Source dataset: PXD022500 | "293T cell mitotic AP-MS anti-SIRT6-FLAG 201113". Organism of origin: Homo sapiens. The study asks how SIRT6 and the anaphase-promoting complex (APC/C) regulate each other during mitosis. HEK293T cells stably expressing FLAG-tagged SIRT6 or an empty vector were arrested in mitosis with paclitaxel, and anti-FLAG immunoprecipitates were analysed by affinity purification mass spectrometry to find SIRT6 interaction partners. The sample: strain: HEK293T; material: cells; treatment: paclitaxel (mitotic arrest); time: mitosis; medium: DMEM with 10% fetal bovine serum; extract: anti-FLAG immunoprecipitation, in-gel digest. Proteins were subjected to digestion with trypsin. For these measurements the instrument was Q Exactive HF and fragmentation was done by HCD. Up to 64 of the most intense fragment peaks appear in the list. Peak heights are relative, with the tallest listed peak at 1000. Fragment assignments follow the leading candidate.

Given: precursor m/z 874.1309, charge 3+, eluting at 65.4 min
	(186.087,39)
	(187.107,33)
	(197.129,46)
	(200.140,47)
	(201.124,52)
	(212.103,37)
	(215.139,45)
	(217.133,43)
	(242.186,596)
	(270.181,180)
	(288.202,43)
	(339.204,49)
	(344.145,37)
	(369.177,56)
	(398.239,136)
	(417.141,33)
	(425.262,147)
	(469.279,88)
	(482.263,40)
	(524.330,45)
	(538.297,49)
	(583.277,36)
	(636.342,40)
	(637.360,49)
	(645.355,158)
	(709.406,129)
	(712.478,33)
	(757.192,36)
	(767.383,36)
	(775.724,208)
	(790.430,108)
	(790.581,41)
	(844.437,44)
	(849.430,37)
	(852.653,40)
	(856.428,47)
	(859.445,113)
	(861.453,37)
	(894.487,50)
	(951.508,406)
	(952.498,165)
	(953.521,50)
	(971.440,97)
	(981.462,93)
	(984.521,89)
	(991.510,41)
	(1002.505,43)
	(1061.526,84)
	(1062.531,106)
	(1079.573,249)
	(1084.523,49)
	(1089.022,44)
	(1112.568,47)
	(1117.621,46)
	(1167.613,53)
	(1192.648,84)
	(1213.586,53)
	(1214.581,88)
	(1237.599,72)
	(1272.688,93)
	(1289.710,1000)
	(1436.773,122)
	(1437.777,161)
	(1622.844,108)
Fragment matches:
QG internal 186.087
SV internal 187.107
a2 242.186
b2 270.181
y2 288.202
PLQ internal 339.204
LDD internal 344.145
b3 398.239
DDW internal 417.141
y3 425.262
b4 469.279
y4 524.330
b5-H2O 538.297
b6-H2O 637.360
y12^2+ 645.355
y6 709.406
y8 894.487
y9 951.508
y10-NH3 1062.531
y10 1079.573
y11 1192.648
y12-NH3 1272.688
y12 1289.710
y13 1436.773
y13 M+1 1437.777
y14 1622.844
Rank 1: [+57.0215]-VLQASVLDDWFPLQGGQGQVHLR
Match confidence: 0.70
Observed mass: 2619.371 Da